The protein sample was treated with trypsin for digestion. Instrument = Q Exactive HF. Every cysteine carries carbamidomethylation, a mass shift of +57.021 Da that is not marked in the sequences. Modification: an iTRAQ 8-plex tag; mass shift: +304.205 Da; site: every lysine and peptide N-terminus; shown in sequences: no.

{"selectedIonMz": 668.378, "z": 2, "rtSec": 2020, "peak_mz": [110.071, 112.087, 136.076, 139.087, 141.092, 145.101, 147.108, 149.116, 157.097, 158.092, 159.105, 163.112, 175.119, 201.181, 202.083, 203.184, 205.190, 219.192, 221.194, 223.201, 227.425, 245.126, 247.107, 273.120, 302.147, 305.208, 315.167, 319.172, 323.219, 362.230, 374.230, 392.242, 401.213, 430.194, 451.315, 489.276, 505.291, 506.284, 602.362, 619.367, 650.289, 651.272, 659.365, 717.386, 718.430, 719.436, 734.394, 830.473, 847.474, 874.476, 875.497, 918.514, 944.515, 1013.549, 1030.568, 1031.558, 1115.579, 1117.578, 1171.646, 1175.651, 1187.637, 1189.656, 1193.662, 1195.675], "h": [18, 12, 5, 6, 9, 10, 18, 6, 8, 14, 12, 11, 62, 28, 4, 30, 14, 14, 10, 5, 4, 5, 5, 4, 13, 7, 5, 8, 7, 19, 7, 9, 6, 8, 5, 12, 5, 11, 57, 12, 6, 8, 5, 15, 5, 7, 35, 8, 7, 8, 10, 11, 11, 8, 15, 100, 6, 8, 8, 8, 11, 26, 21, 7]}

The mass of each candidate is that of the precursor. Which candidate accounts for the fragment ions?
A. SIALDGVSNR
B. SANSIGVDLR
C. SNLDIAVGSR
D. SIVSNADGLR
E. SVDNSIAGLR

Select C (SNLDIAVGSR). Totals of matched b and y ions: 3 for A, 3 for B, 13 for C, 3 for D and 3 for E.

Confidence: near certain
Peak identities: {"112.087": "immonium R-NH3", "158.092": "y1-NH3", "175.119": "y1", "245.126": "y2-NH3", "302.147": "y3-NH3", "315.167": "int AVGS", "319.172": "y3", "392.242": "b1", "401.213": "y4-NH3", "489.276": "y5", "506.284": "b2", "602.362": "y6", "619.367": "b3", "659.365": "p-H2O²⁺", "717.386": "y7", "734.394": "b4", "830.473": "y8", "847.474": "b5", "918.514": "b6", "944.515": "y9"}